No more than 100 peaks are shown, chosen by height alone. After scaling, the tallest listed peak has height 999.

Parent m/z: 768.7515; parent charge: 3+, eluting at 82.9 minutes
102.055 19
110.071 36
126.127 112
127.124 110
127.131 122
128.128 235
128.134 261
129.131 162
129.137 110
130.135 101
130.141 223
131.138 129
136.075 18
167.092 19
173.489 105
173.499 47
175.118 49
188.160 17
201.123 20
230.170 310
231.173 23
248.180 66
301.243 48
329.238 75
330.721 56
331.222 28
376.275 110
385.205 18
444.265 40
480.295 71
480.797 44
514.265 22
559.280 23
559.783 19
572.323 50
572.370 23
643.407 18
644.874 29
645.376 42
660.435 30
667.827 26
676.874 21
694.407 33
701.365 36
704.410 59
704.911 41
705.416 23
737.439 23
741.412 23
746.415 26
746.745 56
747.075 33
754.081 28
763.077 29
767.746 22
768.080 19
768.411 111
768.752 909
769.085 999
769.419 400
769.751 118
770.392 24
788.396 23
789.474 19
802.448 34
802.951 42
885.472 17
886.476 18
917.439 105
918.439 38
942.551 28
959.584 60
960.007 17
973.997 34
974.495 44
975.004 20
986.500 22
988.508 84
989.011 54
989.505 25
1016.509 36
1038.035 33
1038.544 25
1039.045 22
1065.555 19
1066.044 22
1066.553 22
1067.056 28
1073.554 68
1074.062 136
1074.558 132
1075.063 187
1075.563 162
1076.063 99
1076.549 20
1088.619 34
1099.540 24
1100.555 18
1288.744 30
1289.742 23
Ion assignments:
  376.275 y1 +K[TMT6plex]
  660.435 y4 +AGR
  330.721 y4^2
  789.474 y5 +E
  959.584 y7 +GL
  480.295 y7^2
  1088.619 y8 +E
  1288.744 y10 +TV
  644.874 y10^2
  694.407 y11^2 +V
  802.448 y13^2 +SE
  960.007 y16^2 +GEE
  988.508 y17^2 +G
  329.238 b1 +[TMT6plex]-V
  572.323 b4 +GGE
  701.365 b5 +E
  788.396 b6 +S
  917.439 b7 +E
  1016.509 b8 +V
  572.370 y3-17
  643.407 y4-17
  942.551 y7-17
  770.392 b6-18
  1099.540 b9-18
  301.243 a1
  763.077 precursor-17^3
  768.752 precursor^3
  102.055 Imm-E
  230.170 tag ion
  126.127 reporter ion
  127.124 reporter ion
  127.131 reporter ion
  128.128 reporter ion
  128.134 reporter ion
  129.131 reporter ion
  129.137 reporter ion
  130.135 reporter ion
  130.141 reporter ion
  131.138 reporter ion
  231.173 tag ion M+1
  331.222 y4^2 M+1
  480.797 y7^2 M+1
  645.376 y10^2 M+1
  769.085 precursor^3 M+1
  769.419 precursor^3 M+2
  769.751 precursor^3 M+3
  802.951 y13^2 M+1
  918.439 b7 M+1
  989.011 y17^2 M+1
  989.505 y17^2 M+2
  1289.742 y10 M+1
Peptide call: [TMT6plex]-VGGEESEVTVEGLEAGRK[TMT6plex] - high, 99%
Elemental formula: C92[13C]8H168N24[15N]2O35 | Monoisotopic mass: 2303.2374 Da | Share of listed intensity explained: 73% | Backbone bonds with an ion: 12 of 17 | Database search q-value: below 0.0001 | Order taken from the database: G3-E4, T9-V10, G12-L13, A15-R17

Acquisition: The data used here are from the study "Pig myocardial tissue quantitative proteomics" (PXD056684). The sample was taken from Sus scrofa domesticus. The sample: strain: Large White; material: myocardial tissue. Protease for the digest: trypsin. How were the spectra acquired? On Orbitrap Fusion, using HCD.